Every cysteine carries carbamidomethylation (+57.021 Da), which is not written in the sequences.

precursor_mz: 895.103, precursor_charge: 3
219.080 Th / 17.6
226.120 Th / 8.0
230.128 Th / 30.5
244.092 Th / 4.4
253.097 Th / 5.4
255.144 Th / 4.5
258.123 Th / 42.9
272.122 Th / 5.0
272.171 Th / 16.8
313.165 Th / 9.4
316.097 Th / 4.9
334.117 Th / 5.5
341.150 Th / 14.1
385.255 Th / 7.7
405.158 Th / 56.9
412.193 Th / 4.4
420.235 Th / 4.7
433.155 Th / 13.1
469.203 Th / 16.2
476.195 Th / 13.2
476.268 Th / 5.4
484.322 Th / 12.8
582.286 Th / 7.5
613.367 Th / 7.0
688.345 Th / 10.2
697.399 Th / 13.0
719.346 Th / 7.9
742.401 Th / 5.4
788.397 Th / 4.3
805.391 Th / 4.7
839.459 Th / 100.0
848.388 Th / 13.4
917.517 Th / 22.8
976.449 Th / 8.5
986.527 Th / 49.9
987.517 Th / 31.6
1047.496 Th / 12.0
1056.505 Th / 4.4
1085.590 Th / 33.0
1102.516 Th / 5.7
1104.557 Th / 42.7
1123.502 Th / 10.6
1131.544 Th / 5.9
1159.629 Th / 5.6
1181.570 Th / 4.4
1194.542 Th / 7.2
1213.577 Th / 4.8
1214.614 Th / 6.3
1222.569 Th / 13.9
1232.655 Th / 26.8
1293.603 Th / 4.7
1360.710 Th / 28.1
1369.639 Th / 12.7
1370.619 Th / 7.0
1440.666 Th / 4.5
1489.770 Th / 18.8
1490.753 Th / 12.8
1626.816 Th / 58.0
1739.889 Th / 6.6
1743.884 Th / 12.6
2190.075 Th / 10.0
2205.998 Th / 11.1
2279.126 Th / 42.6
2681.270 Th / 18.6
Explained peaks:
- 272.171: y2
- 385.255: y3
- 484.322: y4
- 613.367: y5
- 742.401: y6
- 839.459: y7
- 420.235: y7²⁺
- 986.527: y8
- 1085.590: y9
- 1232.655: y10
- 1360.710: y11
- 1489.770: y12
- 1626.816: y13
- 1739.889: y14
- 1104.557: y18²⁺
- 2279.126: y19
- 1213.577: y20²⁺
- 258.123: b2
- 405.158: b3
- 476.195: b4
- 1194.542: b10
- 255.144: y2-NH3
- 805.391: y13-NH3²⁺
- 2190.075: y18-H2O
- 1131.544: y19-NH3²⁺
- 412.193: b4-CH4SO
- 230.128: a2
- 219.080: internal M(ox)A
- 226.120: internal PQ
- 244.092: internal QD
- 469.203: internal PQDQ
- 582.286: internal PQDQI
- 719.346: internal PQDQIH
Leading candidate: AWM(ox)APQDQIHEQFVFPEEVLPR
Estimated confidence: secure
PTMs: oxidation on M3 | Elemental formula: C123H179N31O35S | Intensity explained: 69% | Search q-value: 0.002 | Source protein: Photosystem II D2 protein (psbD1, P20898) | Residues: 327-348 | Measured neutral mass: 2682.287 Da

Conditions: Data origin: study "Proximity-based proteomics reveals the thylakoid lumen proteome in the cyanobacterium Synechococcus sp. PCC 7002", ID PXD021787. Species listed for the study: Synechococcus sp. and Picosynechococcus sp. PCC 7002. Sample conditions: strain: PCC 7002; material: cells; medium: A+ medium, 37 °C, continuous light; treatment: biotin-phenol 2.5 mM 30 min then H2O2 10 mM 1 min (APEX2 labelling); extract: streptavidin enrichment of biotinylated proteins, on-bead trypsin digest. The digest was prepared with trypsin. Spectra were acquired on Q Exactive HF-X. Peaks come from MaxQuant's processed lists, in which most multiply charged fragments are given as 1+.